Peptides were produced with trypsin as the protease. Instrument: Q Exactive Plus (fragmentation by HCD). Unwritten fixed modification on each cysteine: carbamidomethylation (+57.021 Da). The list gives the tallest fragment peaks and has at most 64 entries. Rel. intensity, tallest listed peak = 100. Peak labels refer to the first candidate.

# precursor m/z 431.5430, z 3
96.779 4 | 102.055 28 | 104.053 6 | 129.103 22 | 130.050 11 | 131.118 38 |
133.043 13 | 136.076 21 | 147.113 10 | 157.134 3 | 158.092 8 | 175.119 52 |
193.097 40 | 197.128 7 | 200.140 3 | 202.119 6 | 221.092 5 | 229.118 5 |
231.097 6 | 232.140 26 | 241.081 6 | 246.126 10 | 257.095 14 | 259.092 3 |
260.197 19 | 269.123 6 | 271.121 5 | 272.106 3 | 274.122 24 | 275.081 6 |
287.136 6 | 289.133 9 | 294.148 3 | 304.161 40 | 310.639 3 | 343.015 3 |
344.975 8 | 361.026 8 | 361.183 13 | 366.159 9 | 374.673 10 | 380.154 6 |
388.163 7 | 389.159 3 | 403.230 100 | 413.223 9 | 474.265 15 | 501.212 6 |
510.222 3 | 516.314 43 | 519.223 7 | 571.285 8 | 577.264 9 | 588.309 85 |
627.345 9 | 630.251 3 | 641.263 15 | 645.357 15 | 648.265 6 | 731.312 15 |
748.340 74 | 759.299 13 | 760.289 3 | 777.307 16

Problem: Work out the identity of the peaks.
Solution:
102.06 → immonium E
133.04 → a1
158.09 → y1-NH3
175.12 → y1
202.12 → y3^2+
271.12 → b2-H2O
272.11 → b2-NH3
287.14 → y2-NH3
289.13 → b2
304.16 → y2
380.15 → b6-H2O^2+
389.16 → b6^2+
403.23 → y3
501.21 → b4-H2O
516.31 → y4
519.22 → b4
627.35 → y5-H2O
630.25 → b5-H2O
645.36 → y5
648.27 → b5
759.30 → b6-H2O
760.29 → b6-NH3
777.31 → b6

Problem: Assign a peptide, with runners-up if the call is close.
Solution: CKTEEEIVER - confident